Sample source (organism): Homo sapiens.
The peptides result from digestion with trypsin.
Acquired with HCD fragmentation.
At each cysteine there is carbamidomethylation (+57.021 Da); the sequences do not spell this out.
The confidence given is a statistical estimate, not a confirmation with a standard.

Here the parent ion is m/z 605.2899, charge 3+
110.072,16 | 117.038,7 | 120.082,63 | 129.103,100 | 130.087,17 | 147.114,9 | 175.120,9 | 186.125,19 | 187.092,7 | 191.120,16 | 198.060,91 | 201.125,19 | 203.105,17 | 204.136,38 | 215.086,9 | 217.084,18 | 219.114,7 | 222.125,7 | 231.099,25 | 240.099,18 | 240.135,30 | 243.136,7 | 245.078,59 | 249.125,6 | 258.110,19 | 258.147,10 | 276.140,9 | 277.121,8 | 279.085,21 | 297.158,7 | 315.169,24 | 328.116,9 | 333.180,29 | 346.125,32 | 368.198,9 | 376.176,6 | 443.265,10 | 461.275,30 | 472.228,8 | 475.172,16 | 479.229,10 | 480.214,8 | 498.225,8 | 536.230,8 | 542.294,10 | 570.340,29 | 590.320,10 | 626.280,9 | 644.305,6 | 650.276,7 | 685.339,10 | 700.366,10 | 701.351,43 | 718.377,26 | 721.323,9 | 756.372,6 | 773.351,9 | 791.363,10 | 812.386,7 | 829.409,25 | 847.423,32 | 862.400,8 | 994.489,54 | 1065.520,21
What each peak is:
147.114  y1
204.136  y2
333.180  y3
461.275  y4
590.320  y5
718.377  y6
847.423  y7
994.489  y8
1065.520  y9
279.085  b2
536.230  b4
650.276  b5
129.103  y1-H2O
130.087  y1-NH3
186.125  y2-H2O
315.169  y3-H2O
443.265  y4-H2O
700.366  y6-H2O
701.351  y6-NH3
829.409  y7-H2O
215.086  b2-CH4SO
472.228  b4-CH4SO
685.339  b6-CH4SO
756.372  b7-CH4SO
120.082  imm(F)
Proposed peptides:
- M[+15.9949]MKENVAFEQEKEGK - moderate
- MM[+15.9949]KENVAFEQEKEGK - very low
The peaks do not settle the modification site.
Source protein: Serine beta-lactamase-like protein LACTB, mitochondrial (LACTB, P83111); Protein positions: 241-255; Taxon: Homo sapiens